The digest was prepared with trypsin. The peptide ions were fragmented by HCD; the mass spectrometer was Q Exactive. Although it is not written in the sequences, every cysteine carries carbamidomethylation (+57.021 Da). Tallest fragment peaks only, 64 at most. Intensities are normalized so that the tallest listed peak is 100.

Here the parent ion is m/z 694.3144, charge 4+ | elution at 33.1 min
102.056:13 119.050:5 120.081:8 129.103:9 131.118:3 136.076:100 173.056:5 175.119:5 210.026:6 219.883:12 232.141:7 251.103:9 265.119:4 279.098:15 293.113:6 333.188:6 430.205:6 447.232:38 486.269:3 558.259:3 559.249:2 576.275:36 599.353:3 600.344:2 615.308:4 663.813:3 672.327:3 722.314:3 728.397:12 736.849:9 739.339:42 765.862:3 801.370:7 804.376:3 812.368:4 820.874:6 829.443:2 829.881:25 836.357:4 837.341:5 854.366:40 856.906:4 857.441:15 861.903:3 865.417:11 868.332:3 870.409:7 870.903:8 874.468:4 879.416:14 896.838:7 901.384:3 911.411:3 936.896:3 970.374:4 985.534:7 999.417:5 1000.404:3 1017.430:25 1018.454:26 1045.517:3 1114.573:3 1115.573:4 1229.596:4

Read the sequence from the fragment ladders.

At charge 4+, a precursor m/z of 694.3144 gives a neutral mass of 2773.228 Da.

y series, read from the C-terminus, starting from water plus a proton (19.018):
y1 175.119: +156.101 = R
y2 232.141: +57.022 = G
y3 333.188: +101.047 = T
y4 447.232: +114.044 = N
y5 576.275: +129.043 = E
y6 739.339: +163.064 = Y
y7 854.366: +115.027 = D
y8 1017.430: +163.064 = Y
Interval from the last y ion to the full peptide (MH+): 1756.81 = a gap (residues unknown)

b series, reading in from the N-terminus, initial value a proton (1.007):
b? 486.269: +485.262 = a gap (residues unknown)
b? 599.353: +113.084 = L/I
b? 728.397: +129.044 = E
b? 857.441: +129.044 = E
b? 985.534: +128.093 = K
b? 1114.573: +129.039 = E
b? 1229.596: +115.023 = D

Joining the ladders at b 1229.596 and y 1017.430: 528.22 = a gap (residues unknown)

The steps fix <485.262>LEEKED<528.22>YDYENTGR, where a mass stands for residues that they leave open. Read L as L or I.

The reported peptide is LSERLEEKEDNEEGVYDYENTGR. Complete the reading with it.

485.262 Da is LSER, whose residues add up to 485.260.
528.22 Da is NEEGV, whose residues add up to 528.218.
Whole peptide: calculated 2773.231 Da, measured 2773.228.

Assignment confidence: 99%
What each peak is:
y1: 175.12
y2: 232.14
y3: 333.19
y4: 447.23
y5: 576.28
y6: 739.34
y7: 854.37
y8: 1017.43
b4: 486.27
b5: 599.35
b6: 728.40
b7: 857.44
b8: 985.53
b9: 1114.57
b10: 1229.60
b10^2: 615.31
b11^2: 672.33
b12^2: 736.85
b13^2: 801.37
b14^2: 829.88
b15^2: 879.42
b17^2: 1018.45
y4-17: 430.21
y5-18: 558.26
y5-17: 559.25
y6-17: 722.31
y7-18: 836.36
y7-17: 837.34
y8-18: 999.42
y8-17: 1000.40
b11-17^2: 663.81
b14-18^2: 820.87
b15-18^2: 870.41
b15-17^2: 870.90
a7: 829.44
internal YD-28: 251.10
internal YE-28: 265.12
internal YD: 279.10
internal YE: 293.11
imm(E): 102.06
imm(Y): 136.08
b9 iso1: 1115.57